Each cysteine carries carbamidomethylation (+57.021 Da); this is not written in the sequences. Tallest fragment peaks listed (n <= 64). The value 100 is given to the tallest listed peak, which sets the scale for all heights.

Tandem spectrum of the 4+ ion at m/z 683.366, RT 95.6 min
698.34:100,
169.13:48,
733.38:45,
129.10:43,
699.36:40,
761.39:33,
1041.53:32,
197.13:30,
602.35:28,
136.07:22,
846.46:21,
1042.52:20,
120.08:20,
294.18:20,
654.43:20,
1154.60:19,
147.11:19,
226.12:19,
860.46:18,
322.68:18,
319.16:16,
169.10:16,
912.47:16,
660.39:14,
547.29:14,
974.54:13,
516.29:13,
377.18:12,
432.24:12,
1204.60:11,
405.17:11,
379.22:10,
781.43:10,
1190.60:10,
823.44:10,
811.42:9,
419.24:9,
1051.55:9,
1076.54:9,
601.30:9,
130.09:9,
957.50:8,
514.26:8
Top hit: VPPAIHQLYLDSNKIETIPSGYFK (confidence 90%)
Elemental formula: C128H196N30O36
Calculated monoisotopic mass: 2729.4429 Da
From protein: Prolargin (Prelp, Q9EQP5)
Taxon: Rattus norvegicus
Order not fixed by the main ion series: V1-P2, A4-K14, G21-F23
Fragment annotation: y_1 147.11, y_4 514.26, y_5 601.30, y_6 698.34, y_7 811.42, y_8 912.47, y_9 1041.53, y_10 1154.60, b_2 197.13, b_3 294.18, y_1-H2O 129.10, y_1-NH3 130.09, y_13-H2O++ 733.38, a_2 169.13, internal PA 169.10, internal PSGY 405.17, internal PPAIH 516.29, imm(F) 120.08, imm(Y) 136.07

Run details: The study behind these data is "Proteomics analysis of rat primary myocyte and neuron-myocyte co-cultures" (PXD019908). Material from Rattus norvegicus was analysed. Digestion was done with trypsin. Tandem mass spectra were obtained on Q Exactive.